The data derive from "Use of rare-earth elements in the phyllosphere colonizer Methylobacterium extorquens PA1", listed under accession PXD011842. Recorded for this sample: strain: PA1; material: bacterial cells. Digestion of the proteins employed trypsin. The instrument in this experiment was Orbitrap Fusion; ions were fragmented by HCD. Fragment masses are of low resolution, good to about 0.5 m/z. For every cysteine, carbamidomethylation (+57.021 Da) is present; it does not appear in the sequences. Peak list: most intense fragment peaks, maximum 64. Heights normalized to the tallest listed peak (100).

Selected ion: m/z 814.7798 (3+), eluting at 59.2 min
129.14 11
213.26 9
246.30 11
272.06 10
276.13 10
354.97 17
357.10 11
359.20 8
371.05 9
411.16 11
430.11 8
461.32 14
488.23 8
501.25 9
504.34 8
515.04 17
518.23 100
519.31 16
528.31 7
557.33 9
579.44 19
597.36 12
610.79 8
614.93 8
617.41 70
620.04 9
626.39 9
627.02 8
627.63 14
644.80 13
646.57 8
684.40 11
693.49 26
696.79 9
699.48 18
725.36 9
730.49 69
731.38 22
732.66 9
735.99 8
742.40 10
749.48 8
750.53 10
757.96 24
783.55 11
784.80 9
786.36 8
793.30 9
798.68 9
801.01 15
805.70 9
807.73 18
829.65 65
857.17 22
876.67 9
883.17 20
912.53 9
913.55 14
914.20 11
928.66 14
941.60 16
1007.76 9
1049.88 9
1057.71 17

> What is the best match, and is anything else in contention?
#1 KALKDAGVSASEIDEVVLVGGQTR 0.99

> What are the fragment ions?
518.23 y5+, 617.41 y6+, 730.49 y7+, 829.65 y8+, 693.49 b14++, 757.96 b15++, 857.17 b17++, 731.38 y7+ isotope, 579.44 b12++, 807.73 b16++, 1057.71 y10+, 515.04 b11++, 941.60 b10+, 519.31 y5+ isotope, 461.32 y4+, 928.66 y9+, 913.55 b18++, 783.55 b8+, 684.40 b7+ or b14-H2O++, 276.13 y2+, 798.68 b16-H2O++, 627.02 b13-H2O++, 528.31 a5+

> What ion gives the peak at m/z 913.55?
m/z 913.55 represents b18++, namely the first 18 residues (KALKDAGVSASEIDEVVL), charge 2+.

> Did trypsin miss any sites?
The enzyme failed to cut after K1 and K4, giving a count of 2.

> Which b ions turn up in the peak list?
b8, b10, b11, b12, b14, b15, b16, b17 and b18.